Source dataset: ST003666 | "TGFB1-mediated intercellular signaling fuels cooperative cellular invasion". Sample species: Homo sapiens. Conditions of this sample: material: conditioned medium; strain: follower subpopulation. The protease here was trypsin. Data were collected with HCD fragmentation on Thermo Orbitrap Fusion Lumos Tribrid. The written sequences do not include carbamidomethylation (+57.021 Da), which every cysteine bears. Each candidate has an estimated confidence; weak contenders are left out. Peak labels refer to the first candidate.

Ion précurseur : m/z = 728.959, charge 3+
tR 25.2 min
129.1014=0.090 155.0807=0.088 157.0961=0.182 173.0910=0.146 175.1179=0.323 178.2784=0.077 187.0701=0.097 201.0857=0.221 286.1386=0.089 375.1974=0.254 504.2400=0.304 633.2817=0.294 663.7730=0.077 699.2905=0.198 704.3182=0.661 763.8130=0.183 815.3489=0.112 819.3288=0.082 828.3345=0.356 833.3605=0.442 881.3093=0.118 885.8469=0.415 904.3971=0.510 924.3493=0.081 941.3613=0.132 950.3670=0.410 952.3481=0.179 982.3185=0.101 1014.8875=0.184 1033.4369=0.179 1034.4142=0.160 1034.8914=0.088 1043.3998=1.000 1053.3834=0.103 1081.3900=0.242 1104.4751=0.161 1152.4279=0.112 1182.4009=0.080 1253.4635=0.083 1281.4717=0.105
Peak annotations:
y1+ +R 175.1179
y3+ +AE 375.1974
y4+ +E 504.2400
y5+ +E 633.2817
y6+ +A 704.3182
y7+ +E 833.3605
y8+ +A 904.3971
y9+ +E 1033.4369
y10+ +A 1104.4751
y14++ 763.8130
y15++ +E 828.3345
y16++ +D 885.8469
y17++ +E 950.3670
y18++ +E 1014.8875
y19++ +G 1043.3998
b2+ +VG 157.0961
b3+ +E 286.1386
b8+ 881.3093
b9+ +A 952.3481
b10+ +E 1081.3900
b11+ +A 1152.4279
b12+ +E 1281.4717
y7-H2O+ 815.3489
y15-H2O++ 819.3288
y17-H2O++ 941.3613
y19-NH3++ 1034.8914
a2+ 129.1014
a9+ 924.3493
int. AE-CO 173.0910
int. GE 187.0701
int. AE 201.0857
Potential peptides: {"VGEEDEEAAEAEAEAEEAER with a sodium ion in place of a proton (+21.982 Da); the site is not settled": "high, 90%"}
Source protein: Neurosecretory protein VGF (VGF, O15240) | Measured neutral mass: 2183.855 Da